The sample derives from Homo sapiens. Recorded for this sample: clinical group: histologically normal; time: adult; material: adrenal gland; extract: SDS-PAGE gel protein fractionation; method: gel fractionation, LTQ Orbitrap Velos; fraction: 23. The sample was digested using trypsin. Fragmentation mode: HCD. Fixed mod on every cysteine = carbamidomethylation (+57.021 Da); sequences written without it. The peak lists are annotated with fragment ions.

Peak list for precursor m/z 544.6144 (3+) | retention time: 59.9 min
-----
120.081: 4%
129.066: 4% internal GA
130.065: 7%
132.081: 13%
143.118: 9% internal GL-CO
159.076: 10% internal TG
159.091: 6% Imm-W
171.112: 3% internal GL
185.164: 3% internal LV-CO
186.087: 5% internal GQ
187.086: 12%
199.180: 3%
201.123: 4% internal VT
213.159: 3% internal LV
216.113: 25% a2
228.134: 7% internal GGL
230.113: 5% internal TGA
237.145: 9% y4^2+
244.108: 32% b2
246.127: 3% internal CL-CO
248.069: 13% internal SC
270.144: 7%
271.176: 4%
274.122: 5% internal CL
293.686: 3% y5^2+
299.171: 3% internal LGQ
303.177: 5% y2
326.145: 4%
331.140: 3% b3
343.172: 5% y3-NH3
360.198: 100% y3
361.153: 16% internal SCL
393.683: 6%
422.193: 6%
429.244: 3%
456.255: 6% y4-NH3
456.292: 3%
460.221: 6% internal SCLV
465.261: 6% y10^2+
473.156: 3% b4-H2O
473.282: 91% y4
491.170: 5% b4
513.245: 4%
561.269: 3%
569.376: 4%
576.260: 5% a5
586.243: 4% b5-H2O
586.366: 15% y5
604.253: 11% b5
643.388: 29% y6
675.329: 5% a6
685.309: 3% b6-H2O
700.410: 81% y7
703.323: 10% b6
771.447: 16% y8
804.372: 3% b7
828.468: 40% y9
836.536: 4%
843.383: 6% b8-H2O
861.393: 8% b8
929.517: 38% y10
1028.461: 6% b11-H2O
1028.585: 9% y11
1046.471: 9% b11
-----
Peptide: GWSCLVTGAGGLLGQR
Posterior probability: 0.99
Alternative assignments: n/a
Modified residues: only the fixed ones | Error: -2.2 ppm | Matched intensity: 89% | Precursor neutral mass: 1630.821 Da | Stretches of unproven order: G1-W2, Q15-R16